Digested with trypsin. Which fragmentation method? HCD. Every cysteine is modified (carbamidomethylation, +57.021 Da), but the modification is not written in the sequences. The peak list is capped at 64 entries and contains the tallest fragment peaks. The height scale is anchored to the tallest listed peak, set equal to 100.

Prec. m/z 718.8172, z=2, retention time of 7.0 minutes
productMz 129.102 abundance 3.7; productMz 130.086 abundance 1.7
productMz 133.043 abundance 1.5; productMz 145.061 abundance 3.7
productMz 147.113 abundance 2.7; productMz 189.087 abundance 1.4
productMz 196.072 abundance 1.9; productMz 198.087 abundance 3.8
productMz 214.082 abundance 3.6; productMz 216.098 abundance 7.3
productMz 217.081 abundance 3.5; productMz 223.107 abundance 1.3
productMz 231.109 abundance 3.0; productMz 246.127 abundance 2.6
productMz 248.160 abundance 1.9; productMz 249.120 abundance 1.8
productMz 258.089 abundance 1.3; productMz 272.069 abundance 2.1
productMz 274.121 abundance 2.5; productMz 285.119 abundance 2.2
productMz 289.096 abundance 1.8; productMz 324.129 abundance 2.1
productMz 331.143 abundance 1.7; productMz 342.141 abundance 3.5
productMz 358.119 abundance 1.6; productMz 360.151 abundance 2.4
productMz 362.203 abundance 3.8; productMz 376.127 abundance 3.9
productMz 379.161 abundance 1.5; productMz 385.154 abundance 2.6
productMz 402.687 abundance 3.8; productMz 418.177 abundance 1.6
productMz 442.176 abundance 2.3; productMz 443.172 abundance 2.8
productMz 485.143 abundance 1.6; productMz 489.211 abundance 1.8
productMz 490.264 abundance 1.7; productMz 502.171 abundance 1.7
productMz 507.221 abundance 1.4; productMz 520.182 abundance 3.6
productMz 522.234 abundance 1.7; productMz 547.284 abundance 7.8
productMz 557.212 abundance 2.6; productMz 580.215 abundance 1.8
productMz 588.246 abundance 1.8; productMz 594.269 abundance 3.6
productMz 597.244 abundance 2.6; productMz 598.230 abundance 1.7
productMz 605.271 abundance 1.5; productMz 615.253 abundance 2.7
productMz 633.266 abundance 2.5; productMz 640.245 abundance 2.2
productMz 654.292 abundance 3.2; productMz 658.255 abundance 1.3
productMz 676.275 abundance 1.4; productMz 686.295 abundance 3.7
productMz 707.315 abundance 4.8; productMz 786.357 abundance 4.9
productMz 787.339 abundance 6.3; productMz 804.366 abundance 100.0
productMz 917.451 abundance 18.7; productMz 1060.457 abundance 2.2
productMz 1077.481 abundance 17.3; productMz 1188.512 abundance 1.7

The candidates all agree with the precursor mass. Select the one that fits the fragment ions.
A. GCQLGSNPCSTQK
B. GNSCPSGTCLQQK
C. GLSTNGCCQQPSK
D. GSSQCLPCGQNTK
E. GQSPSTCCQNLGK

The answer is D. b and y ions matched to peaks: 1 for A, 1 for B, 1 for C, 14 for D and 1 for E.

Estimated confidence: near certain
Labelled peaks: y(1) at 147.11; y(2) at 248.16; y(3) at 362.20; y(4) at 490.26; y(5) at 547.28; y(6) at 707.32; y(7) at 804.37; y(7)++ at 402.69; y(8) at 917.45; y(9) at 1077.48; b(2) at 145.06; b(4) at 360.15; b(5) at 520.18; b(6) at 633.27; y(1)-H2O at 129.10; y(1)-NH3 at 130.09; y(7)-H2O at 786.36; y(7)-NH3 at 787.34; y(9)-NH3 at 1060.46; y(10)-NH3 at 1188.51; y(10)-H2O++ at 594.27; b(3)-H2O at 214.08; b(4)-H2O at 342.14; b(5)-H2O at 502.17; b(6)-H2O at 615.25; a(6) at 605.27; int(SQ-H2O) at 198.09; int(SQ) at 216.10; int(CL-CO) at 246.13; int(PC) at 258.09; int(CL) at 274.12; int(QC) at 289.10; int(SQC-H2O) at 358.12; int(SQC) at 376.13; int(PCGQ) at 443.17; int(SQCL) at 489.21; int(PCGQN) at 557.21; imm C(cam) at 133.04